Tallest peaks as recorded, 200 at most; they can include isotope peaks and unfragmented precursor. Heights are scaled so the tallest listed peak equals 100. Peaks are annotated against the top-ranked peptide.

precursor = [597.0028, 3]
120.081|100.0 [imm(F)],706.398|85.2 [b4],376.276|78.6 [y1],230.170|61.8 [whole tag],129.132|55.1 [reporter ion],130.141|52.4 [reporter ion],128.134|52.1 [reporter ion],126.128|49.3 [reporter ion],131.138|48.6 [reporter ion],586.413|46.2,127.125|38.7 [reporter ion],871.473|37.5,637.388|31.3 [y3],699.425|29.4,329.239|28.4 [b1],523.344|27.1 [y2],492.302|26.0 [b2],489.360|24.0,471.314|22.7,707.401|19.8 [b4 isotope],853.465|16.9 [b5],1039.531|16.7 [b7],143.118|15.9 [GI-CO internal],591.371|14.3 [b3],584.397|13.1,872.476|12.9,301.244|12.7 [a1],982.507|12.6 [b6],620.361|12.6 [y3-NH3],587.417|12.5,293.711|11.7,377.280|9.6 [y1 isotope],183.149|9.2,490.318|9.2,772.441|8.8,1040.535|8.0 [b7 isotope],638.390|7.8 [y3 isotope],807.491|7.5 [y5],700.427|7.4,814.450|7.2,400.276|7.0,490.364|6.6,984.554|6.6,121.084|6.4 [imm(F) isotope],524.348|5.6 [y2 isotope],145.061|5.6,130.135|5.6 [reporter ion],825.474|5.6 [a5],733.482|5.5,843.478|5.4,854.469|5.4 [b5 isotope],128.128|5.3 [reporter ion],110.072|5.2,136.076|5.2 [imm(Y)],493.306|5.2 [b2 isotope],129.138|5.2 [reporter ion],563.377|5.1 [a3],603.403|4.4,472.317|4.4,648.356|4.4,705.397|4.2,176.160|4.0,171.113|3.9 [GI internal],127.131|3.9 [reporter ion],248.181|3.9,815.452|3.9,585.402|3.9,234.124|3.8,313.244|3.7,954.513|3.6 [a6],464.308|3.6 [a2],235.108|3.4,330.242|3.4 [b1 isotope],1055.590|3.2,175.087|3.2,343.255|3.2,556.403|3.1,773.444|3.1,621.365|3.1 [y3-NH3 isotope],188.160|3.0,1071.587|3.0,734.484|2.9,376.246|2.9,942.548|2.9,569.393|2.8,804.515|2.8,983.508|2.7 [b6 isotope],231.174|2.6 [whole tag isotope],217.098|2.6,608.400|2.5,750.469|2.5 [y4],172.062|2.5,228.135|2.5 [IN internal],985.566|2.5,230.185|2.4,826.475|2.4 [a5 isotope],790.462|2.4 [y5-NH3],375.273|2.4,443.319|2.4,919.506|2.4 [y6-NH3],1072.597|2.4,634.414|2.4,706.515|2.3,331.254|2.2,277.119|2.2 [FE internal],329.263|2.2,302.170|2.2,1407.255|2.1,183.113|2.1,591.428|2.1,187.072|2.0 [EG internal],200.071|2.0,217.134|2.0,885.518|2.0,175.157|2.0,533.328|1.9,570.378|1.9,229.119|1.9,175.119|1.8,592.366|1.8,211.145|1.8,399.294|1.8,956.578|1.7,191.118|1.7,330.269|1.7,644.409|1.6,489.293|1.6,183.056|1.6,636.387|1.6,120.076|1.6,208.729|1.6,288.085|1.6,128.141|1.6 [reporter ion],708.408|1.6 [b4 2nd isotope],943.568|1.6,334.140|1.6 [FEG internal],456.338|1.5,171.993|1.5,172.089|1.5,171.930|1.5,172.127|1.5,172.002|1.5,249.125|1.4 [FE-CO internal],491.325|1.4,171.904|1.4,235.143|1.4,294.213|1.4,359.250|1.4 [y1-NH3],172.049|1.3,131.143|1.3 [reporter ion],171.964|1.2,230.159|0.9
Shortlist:
1) [+229.1629]-VYVDFEGINFK[+229.1629] (confidence 0.99)
Mods: a TMT 6/10/11-plex tag on the N-terminus and a TMT 6/10/11-plex tag on K11
Calculated monoisotopic mass: 1787.9864 Da
Share of listed intensity explained: 68%
Backbone bonds with an ion: 10 of 10
Source protein: Histone-lysine N-methyltransferase 2B (KMT2B, Q9UMN6)
Residues: 1706-1716
Measured neutral mass: 1787.987 Da
Further peaks fit a co-eluting peptide: [+229.1629]-LLNSDLGELINK[+229.1629] [z=3] - 456.338 b2 | 490.318 y2 | 570.378 b3 | 603.403 y3 | 772.441 b5 | 885.518 b6 | 942.548 b7 | 1071.587 b8

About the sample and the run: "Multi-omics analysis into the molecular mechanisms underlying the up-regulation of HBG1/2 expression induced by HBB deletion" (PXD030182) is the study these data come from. Species sampled: Homo sapiens. Sample conditions: strain: HUDEP2; material: cells; mixed conditions: wild type and HBB knockout. The peptides result from digestion with trypsin. Spectra from LTQ Orbitrap, fragmentation method HCD.